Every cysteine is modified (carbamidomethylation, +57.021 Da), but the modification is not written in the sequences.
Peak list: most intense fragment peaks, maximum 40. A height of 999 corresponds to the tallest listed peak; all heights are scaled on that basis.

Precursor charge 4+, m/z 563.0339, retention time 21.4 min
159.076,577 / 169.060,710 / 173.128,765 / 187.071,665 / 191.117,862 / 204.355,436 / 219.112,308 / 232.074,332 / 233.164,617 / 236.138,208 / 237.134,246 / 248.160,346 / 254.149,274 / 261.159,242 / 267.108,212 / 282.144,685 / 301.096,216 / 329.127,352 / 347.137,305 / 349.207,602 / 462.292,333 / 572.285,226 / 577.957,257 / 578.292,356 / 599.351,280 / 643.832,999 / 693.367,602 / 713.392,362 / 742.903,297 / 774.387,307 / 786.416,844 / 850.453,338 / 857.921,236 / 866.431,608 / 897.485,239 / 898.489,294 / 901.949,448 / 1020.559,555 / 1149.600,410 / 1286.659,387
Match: (ac)-GSLFACSVVHEGLHNHLTTK (confidence 75%)
Neutral mass: 2248.106 Da
Peak identities: 248.16 [y2]; 349.21 [y3]; 462.29 [y4]; 599.35 [y5]; 713.39 [y6]; 850.45 [y7]; 1020.56 [y9]; 1149.60 [y10]; 1286.66 [y11]; 643.83 [y11++]; 693.37 [y12++]; 742.90 [y13++]; 786.42 [y14++]; 866.43 [y15++]; 577.96 [y15+++]; 901.95 [y16++]; 187.07 [b2]; 857.92 [y15-NH3++]; 169.06 [b2-H2O]; 282.14 [b3-H2O]; 159.08 [a2]; 191.12 [internal-FA-CO]; 219.11 [internal-FA]; 232.07 [internal-AC]; 233.16 [internal-LF-CO]; 237.13 [internal-VH]; 261.16 [internal-LF]; 267.11 [internal-HE]; 329.13 [internal-CSV-H2O]; 347.14 [internal-CSV]; 578.29 [y15+++ 13C]

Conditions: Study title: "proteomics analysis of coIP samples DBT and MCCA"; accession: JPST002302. Origin (species): Mus musculus. The proteins were cleaved with trypsin. Tandem mass spectra were obtained on Q Exactive by means of HCD fragmentation.